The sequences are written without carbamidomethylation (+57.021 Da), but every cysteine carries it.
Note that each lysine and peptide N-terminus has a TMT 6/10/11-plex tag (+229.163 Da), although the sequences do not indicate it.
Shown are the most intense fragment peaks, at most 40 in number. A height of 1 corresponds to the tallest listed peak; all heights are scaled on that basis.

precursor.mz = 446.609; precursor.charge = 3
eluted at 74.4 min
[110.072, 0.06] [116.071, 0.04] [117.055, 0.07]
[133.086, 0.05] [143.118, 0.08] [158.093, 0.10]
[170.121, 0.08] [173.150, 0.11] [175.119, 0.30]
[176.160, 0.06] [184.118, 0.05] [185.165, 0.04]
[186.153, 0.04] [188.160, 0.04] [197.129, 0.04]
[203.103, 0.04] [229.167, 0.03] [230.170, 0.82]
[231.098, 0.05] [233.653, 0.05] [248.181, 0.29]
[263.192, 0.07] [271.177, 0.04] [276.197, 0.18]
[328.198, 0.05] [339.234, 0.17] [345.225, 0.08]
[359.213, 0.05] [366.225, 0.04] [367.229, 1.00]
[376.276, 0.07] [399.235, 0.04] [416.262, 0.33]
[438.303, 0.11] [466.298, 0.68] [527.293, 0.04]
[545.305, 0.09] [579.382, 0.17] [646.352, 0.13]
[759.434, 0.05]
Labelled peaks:
m/z 175.119: y1 +R
m/z 345.225: y3 +GI
m/z 416.262: y4 +A
m/z 545.305: y5 +E
m/z 646.352: y6 +T
m/z 759.434: y7 +L
m/z 367.229: b1 +H
m/z 184.118: b1^2
m/z 466.298: b2 +V
m/z 233.653: b2^2
m/z 579.382: b3 +I
m/z 158.093: y1-NH3
m/z 271.177: y2-NH3
m/z 328.198: y3-NH3
m/z 399.235: y4-NH3
m/z 527.293: y5-H2O
m/z 339.234: a1
m/z 438.303: a2
m/z 203.103: internal-TE-CO
m/z 231.098: internal-TE
m/z 110.072: imm. H
m/z 230.170: intact tag
Proposed peptide: HVILTEAGIR
Confidence: 99%
Mods: only the fixed ones
Elemental formula: C57[13C]4H105N16[15N]O16
Calculated mass: 1336.8030 Da
Intensity explained: 76%
Bonds covered: 8 of 9
Precursor neutral mass: 1336.805 Da
Peptide ends: one end was not made by the enzyme
Residues whose order the peaks leave open: G8-I9

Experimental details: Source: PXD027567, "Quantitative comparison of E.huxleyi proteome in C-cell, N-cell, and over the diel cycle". Species: Emiliania huxleyi. Proteins were proteolysed with trypsin. Instrument used: Q Exactive HF. Fragmentation used: HCD.